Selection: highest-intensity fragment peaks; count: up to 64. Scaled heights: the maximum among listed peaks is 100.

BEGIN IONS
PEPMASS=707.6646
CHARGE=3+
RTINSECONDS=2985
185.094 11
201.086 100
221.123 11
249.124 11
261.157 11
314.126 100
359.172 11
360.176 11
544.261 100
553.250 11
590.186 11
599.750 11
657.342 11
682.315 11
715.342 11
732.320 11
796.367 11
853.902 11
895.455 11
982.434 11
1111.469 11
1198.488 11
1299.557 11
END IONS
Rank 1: [Acetyl]-AAETFLFTSESVNEGHPDK, probability 0.99
PTMs: acetylation on the N-terminus
Chemical formula: C93H137N23O34
Precursor mass error: +1.0 ppm
Share of listed intensity explained: 89%
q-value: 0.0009
Order not shown by the fragments: A1-A2, F5-F7, G15-H16, P17-K19
Annotated peaks: 185.09 -> b2, 201.09 -> internal AE, 261.16 -> internal FL, 314.13 -> b3, 359.17 -> y3, 544.26 -> b5-H2O, 553.25 -> y5, 599.75 -> y11++, 657.34 -> b6-H2O, 682.32 -> y6, 715.34 -> y13-NH3++, 796.37 -> y7, 853.90 -> y15++, 895.46 -> y8, 982.43 -> y9, 1111.47 -> y10, 1198.49 -> y11, 1299.56 -> y12

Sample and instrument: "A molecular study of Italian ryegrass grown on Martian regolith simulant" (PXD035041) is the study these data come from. The sample is from Lolium multiflorum. The sample: material: root. Digestion enzyme: trypsin. Tandem mass spectra were obtained on TripleTOF 6600.